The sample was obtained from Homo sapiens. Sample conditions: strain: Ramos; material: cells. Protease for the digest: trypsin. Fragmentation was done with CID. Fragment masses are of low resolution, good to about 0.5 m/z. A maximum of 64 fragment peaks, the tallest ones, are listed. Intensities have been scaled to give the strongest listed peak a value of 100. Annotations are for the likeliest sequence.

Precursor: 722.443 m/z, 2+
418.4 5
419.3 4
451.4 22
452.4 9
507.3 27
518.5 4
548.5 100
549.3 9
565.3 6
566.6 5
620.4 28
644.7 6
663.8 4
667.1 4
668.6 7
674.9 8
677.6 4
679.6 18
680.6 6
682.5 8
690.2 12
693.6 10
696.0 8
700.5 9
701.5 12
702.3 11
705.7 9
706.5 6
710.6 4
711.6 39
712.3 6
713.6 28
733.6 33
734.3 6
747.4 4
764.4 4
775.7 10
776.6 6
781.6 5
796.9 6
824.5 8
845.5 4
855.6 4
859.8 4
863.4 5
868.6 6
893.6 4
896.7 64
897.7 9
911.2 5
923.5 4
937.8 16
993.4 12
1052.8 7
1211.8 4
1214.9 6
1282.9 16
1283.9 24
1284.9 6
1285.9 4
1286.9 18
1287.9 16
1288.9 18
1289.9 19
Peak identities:
451.4,y1 +K[TMTpro]
548.5,y2 +P
711.6,y3 +Y
824.5,y4 +L
937.8,y5 +I
1052.8,y6 +D
507.3,b2 +[TMTpro]-SD
620.4,b3 +I
733.6,b4 +L
896.7,b5 +Y
693.6,y3-H2O
868.6,a5
713.6,parent-H2O(2+)
452.4,y1 isotope
549.3,y2 isotope
897.7,b5 isotope
Best match: [TMTpro]-SDILYPK[TMTpro] (prob. 0.99)
Formula: C55[13C]14H112N10[15N]4O18
Monoisotopic mass: 1442.8630 Da
Protein match: DNA-directed RNA polymerase III subunit RPC5 (POLR3E, Q9NVU0)
Neutral mass: 1442.871 Da
Order not fixed by the main ion series: none